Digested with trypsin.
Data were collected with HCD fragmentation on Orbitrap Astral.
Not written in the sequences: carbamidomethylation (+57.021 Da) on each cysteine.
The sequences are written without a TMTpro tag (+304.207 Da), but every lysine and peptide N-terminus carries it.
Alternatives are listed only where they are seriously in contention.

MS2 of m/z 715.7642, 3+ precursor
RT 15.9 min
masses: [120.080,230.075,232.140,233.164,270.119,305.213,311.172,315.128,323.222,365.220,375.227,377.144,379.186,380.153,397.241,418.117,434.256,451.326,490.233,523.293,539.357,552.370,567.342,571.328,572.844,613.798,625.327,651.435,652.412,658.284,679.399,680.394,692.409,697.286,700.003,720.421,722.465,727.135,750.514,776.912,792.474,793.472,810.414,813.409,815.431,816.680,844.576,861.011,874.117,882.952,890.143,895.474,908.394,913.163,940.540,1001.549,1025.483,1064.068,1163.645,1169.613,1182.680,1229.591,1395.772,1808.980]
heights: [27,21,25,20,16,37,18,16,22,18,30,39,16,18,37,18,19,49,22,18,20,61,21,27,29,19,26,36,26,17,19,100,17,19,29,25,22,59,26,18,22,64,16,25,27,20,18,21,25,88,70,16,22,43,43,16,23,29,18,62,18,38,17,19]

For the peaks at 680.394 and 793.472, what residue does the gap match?
Spacing 113.078 -> leucine or isoleucine (L/I), residue mass 113.084.

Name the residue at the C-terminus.
Lysine, written K.

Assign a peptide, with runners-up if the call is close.
EVFLFNDLLVVTK, 99%

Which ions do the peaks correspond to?
120.080 immonium F
305.213 cleaved tag
377.144 int FND
434.256 b1
451.326 y1
552.370 y2
651.435 y3
680.394 b3
750.514 y4
793.472 b4
940.540 b5
1169.613 b7
1395.772 b9

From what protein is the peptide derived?
IQ motif and SEC7 domain-containing protein 2 (IQSEC2, Q5JU85), residues 996 to 1008.

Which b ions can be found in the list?
b1, b3, b4, b5, b7 and b9.